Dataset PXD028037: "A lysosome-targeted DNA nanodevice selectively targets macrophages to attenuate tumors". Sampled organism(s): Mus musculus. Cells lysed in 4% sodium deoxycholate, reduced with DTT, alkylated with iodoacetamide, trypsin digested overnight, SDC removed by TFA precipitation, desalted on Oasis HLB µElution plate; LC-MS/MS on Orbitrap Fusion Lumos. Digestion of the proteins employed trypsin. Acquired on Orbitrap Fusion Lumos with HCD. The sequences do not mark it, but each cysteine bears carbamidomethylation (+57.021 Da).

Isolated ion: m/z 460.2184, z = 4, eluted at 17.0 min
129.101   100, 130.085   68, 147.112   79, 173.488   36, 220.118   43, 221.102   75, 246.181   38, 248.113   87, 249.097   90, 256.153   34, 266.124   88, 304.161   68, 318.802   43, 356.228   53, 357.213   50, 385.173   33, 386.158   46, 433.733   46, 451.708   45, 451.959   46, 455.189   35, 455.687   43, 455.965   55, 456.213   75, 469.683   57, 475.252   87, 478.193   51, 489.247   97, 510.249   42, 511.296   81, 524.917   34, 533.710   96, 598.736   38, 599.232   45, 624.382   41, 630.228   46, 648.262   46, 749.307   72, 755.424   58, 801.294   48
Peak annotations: 129.101 y1-H2O, 130.085 y1-NH3, 147.112 y1, 246.181 y2, 248.113 b2-H2O, 249.097 b2-NH3, 256.153 y4++, 266.124 b2, 356.228 y3-H2O, 357.213 y3-NH3, 385.173 b3-H2O, 386.158 b3-NH3, 433.733 y7-NH3++, 455.965 p-NH3++++, 456.213 p-NH3++++ isotope, 469.683 b8-NH3++, 478.193 b8++, 510.249 int. HQML, 511.296 y4, 524.917 y13+++, 533.710 b9-NH3++, 598.736 b10-H2O++, 599.232 b10-NH3++, 624.382 y5, 630.228 b5-NH3, 755.424 y6, 801.294 b7-NH3
Best match: QHHEDGNHQMLHQVK
Conf.: 99%
Competing matches: none
PTMs: none | Matched intensity: 68% | Species: Mus musculus | Measured neutral mass: 1836.844 Da | Order taken from the database: Q1-H2, H3-H8, H12-Q13